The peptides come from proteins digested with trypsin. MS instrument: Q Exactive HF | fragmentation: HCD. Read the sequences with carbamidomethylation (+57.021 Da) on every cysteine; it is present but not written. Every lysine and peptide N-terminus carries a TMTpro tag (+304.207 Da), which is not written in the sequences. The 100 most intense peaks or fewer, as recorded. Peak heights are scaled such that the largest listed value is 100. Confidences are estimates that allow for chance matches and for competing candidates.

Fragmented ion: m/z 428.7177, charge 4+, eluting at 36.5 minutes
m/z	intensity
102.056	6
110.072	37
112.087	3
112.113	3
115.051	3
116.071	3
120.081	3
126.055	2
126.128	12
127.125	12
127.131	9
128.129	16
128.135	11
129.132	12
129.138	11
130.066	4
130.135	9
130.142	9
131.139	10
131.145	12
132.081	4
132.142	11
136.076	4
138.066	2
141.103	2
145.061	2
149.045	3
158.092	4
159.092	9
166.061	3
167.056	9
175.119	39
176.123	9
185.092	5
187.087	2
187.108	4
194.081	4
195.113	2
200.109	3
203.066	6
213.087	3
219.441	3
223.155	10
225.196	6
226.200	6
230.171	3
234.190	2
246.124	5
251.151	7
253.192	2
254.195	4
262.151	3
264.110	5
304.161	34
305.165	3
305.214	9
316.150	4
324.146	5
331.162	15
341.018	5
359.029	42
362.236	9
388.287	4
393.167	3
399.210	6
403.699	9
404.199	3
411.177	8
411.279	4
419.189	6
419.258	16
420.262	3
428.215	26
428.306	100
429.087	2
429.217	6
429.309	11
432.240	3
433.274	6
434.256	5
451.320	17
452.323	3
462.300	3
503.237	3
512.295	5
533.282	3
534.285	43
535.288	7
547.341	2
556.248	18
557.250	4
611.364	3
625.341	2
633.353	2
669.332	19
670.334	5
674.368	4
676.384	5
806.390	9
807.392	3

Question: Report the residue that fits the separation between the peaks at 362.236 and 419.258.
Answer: The distance between the peaks is 57.022, which fits the residue mass of glycine (G), 57.021.

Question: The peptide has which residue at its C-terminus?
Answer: R = arginine.

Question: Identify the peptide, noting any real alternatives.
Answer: GGDVSWHIHDER (99%)

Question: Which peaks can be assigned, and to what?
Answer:
mz,ion
175.119,y1
304.161,y2
419.189,y3
556.248,y4
669.332,y5
806.390,y6
403.699,y6^2
362.236,b1
419.258,b2
534.285,b3
633.353,b4
158.092,y1-NH3
187.108,int VS
223.155,int HI-CO
251.151,int HI
324.146,int WH
393.167,int SWH-H2O
411.177,int SWH
503.237,int HIHD
102.056,immonium E
110.072,immonium H
112.087,immonium R-NH3
159.092,immonium W
305.214,tag ion
126.128,reporter
127.125,reporter
127.131,reporter
128.129,reporter
128.135,reporter
129.132,reporter
129.138,reporter
130.135,reporter
130.142,reporter
131.139,reporter
131.145,reporter
132.142,reporter
176.123,y1 isotope
305.165,y2 isotope
404.199,y6^2 isotope
420.262,b2 isotope
535.288,b3 isotope
557.250,y4 isotope
670.334,y5 isotope
807.392,y6 isotope